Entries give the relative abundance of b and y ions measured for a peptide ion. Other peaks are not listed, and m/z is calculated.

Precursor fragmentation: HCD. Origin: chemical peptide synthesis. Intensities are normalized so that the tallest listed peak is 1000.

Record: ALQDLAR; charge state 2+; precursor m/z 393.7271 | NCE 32
> 175.119: 519 y1
> 185.128: 192 b2
> 237.637: 3 y4²⁺
> 246.156: 145 y2
> 301.666: 9 y5²⁺
> 313.187: 7 b3
> 358.208: 5 y6²⁺
> 359.240: 1000 y3
> 428.214: 18 b4
> 474.267: 366 y4
> 602.326: 659 y5
> 715.410: 29 y6

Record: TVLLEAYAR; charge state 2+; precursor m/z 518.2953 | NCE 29
> 175.119: 234 y1
> 201.123: 857 b2
> 246.156: 39 y2
> 314.207: 406 b3
> 409.219: 147 y3
> 418.237: 107 y7²⁺
> 480.257: 338 y4
> 609.299: 699 y5
> 722.383: 644 y6
> 835.467: 1000 y7

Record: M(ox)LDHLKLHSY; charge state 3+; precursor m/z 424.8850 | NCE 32
> 182.081: 1000 y1
> 269.113: 484 y2
> 376.154: 173 b3
> 406.172: 205 y3
> 434.241: 333 b7²⁺
> 449.251: 128 y7²⁺
> 506.764: 112 y8²⁺
> 519.256: 148 y4
> 546.287: 53 b9²⁺
> 563.306: 122 y9²⁺
> 626.297: 179 b5
> 760.435: 105 y6

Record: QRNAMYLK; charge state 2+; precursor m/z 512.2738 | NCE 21
> 147.113: 895 y1
> 260.197: 1000 y2
> 448.245: 432 y7²⁺
> 764.351: 627 b6
> 877.435: 545 b7
> 895.482: 91 y7

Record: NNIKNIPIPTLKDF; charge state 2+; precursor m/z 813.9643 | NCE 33
> 166.086: 56 y1
> 229.093: 926 b2
> 281.113: 43 y2
> 342.177: 447 b3
> 397.730: 52 b7²⁺
> 409.208: 427 y3
> 454.272: 28 b8²⁺
> 470.272: 45 b4
> 522.292: 141 y4
> 584.315: 250 b5
> 623.340: 64 y5
> 643.379: 26 y11²⁺
> 697.399: 489 b6
> 699.921: 50 y12²⁺
> 720.393: 1000 y6
> 731.425: 174 b13²⁺
> 794.452: 127 b7
> 833.477: 33 y7
> 907.536: 364 b8
> 930.529: 391 y8
> 1043.614: 82 y9
> 1105.636: 87 b10
> 1157.656: 138 y10
> 1218.720: 65 b11
> 1285.751: 224 y11
> 1398.836: 28 y12

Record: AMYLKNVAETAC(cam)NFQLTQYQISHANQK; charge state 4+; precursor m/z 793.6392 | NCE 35
> 147.113: 712 y1
> 195.111: 191 y3²⁺
> 203.085: 861 b2
> 275.171: 167 y2
> 366.148: 757 b3
> 389.214: 555 y3
> 460.251: 558 y4
> 479.232: 195 b4
> 597.310: 555 y5
> 607.308: 217 y15³⁺
> 684.330: 1000 y17³⁺
> 684.342: 1000 y6
> 721.370: 645 b6
> 797.426: 623 y7
> 820.439: 420 b7
> 891.476: 438 b8
> 910.458: 254 y15²⁺
> 925.485: 421 y8
> 1088.548: 499 y9
> 1317.655: 394 y11

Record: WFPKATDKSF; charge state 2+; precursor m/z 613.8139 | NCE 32
> 166.086: 303 y1
> 253.118: 261 y2
> 334.155: 238 b2
> 381.213: 90 y3
> 398.714: 107 y7²⁺
> 431.208: 53 b3
> 447.240: 1000 y8²⁺
> 496.240: 70 y4
> 520.774: 122 y9²⁺
> 597.288: 113 y5
> 668.325: 284 y6
> 796.420: 148 y7
> 846.414: 42 b7
> 893.473: 992 y8
> 974.509: 44 b8
> 1040.541: 60 y9

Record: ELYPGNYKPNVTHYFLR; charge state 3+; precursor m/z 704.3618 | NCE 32
> 175.119: 116 y1
> 243.134: 571 b2
> 288.203: 34 y2
> 368.200: 68 y5²⁺
> 406.197: 43 b3
> 418.724: 40 y6²⁺
> 435.271: 63 y3
> 468.259: 14 y7²⁺
> 503.250: 11 b4
> 525.280: 20 y8²⁺
> 573.806: 201 y9²⁺
> 598.335: 170 y4
> 637.854: 134 y10²⁺
> 719.385: 62 y11²⁺
> 735.394: 162 y5
> 776.407: 65 y12²⁺
> 804.918: 231 y13²⁺
> 836.441: 168 y6
> 853.444: 1000 y14²⁺
> 934.976: 120 y15²⁺
> 1049.553: 41 y8
> 1146.605: 951 y9
> 1274.700: 84 y10
> 1437.764: 22 y11

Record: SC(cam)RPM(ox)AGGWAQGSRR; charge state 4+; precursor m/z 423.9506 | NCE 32
> 175.119: 668 y1
> 202.589: 128 b3²⁺
> 248.070: 61 b2
> 251.116: 47 b4²⁺
> 302.170: 53 y5²⁺
> 324.633: 218 b5²⁺
> 337.688: 335 y6²⁺
> 404.171: 533 b3
> 430.544: 64 y12³⁺
> 430.728: 200 y7²⁺
> 459.239: 664 y8²⁺
> 475.274: 131 y4
> 482.577: 583 y13³⁺
> 487.749: 1000 y9²⁺
> 523.268: 857 y10²⁺
> 535.921: 627 y14³⁺
> 596.786: 61 y11²⁺
> 603.332: 65 y5